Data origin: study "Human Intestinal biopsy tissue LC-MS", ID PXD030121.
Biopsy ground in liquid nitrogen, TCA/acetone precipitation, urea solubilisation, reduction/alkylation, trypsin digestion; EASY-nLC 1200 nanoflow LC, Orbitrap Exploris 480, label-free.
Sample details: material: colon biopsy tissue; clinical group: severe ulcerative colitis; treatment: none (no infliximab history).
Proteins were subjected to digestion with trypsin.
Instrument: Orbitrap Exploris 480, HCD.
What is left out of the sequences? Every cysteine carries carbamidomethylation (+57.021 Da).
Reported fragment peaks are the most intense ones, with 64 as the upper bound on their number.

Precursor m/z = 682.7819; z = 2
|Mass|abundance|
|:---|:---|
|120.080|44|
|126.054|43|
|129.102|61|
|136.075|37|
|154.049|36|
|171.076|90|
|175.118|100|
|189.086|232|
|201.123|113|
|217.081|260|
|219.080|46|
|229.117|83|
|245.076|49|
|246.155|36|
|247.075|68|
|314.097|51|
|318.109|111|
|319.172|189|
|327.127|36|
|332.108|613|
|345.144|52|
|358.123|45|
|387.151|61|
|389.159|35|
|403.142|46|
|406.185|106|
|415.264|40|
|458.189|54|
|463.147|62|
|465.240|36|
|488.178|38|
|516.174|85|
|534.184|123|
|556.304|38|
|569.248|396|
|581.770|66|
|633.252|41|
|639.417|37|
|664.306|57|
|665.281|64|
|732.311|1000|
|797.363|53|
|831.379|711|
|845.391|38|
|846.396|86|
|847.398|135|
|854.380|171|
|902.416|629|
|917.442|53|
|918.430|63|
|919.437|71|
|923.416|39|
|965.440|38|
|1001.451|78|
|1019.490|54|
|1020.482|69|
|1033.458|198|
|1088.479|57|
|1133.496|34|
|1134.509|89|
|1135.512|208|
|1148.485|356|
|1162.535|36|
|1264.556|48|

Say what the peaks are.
{"175.118": "y1 +R", "246.155": "y2 +A", "406.185": "y3 +C", "569.248": "y4 +Y", "732.311": "y5 +Y", "831.379": "y6 +V", "902.416": "y7 +A", "463.147": "b4", "534.184": "b5 +A", "633.252": "b6 +V", "389.159": "y3-NH3", "516.174": "b5-H2O", "217.081": "internal ED-CO", "219.080": "internal M[Oxidation]A", "245.076": "internal ED", "136.075": "immonium Y"}

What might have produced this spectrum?
AEDM[Oxidation]AVYYCAR
Probability correct: 99%

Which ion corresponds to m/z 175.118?
The identity of the m/z 175.118 peak is y1: the last residue (R), charge 1+.